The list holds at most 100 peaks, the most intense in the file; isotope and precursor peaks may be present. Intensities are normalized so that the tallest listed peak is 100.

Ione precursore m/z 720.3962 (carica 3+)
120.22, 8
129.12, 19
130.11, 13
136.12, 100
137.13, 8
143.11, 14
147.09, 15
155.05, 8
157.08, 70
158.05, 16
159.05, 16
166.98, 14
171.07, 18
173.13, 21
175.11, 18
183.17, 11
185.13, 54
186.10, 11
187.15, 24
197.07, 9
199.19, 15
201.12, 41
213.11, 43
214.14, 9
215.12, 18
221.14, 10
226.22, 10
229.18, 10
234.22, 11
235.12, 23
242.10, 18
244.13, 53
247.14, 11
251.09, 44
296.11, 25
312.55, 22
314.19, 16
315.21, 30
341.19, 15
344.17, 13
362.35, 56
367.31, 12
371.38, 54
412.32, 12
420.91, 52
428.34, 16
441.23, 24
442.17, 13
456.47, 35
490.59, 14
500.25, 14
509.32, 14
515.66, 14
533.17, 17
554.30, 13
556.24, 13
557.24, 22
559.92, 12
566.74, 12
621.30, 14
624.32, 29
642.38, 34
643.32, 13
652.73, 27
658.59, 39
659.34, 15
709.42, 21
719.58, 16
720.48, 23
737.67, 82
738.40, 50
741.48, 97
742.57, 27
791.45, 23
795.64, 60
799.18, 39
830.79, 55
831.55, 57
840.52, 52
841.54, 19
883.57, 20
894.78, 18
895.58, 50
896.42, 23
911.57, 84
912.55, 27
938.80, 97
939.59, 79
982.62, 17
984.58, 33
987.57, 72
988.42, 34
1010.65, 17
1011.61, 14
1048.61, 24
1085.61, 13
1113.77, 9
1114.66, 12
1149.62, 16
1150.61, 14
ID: RVGDITVVAVTGTVDM(+15.99)LTAPK (prob. 0.99)
PTMs: oxidation on M16; Elemental formula: C93H163N25O31S; Monoisotopic mass: 2158.1668 Da; Precursor mass error: +0.0 ppm; Bonds covered: 12 of 20; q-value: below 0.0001; Protein match: Anti-sigma factor antagonist (MSMEG_6127, A0R5B0); Species: Mycolicibacterium smegmatis; Measured neutral mass: 2158.167 Da
Peak annotations:
y1 147.09
b3^2+ 157.08
y2-H2O 226.22
y2 244.13
y3 315.21
b7^2+ 371.38
b8^2+ 420.91
b4 428.34
b9^2+ 456.47
b6-H2O 624.32
b6 642.38
b6 13C 643.32
y6-NH3 659.34
b7 741.48
y7 791.45
b8 840.52
b8 13C 841.54
b9 911.57
b9 13C 912.55
b10 1010.65
y10 1048.61
y11 1149.62
y11 13C 1150.61

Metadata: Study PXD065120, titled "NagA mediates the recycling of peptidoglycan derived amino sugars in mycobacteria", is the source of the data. Taxonomy: Mycolicibacterium smegmatis. Conditions of this sample: material: whole cells; medium: Middlebrook 7H9; time: mid-exponential phase (OD600 0.8); genotype: wild type. The sample was digested using trypsin. MS used: Orbitrap Fusion. Fragment tolerance: 0.5 m/z.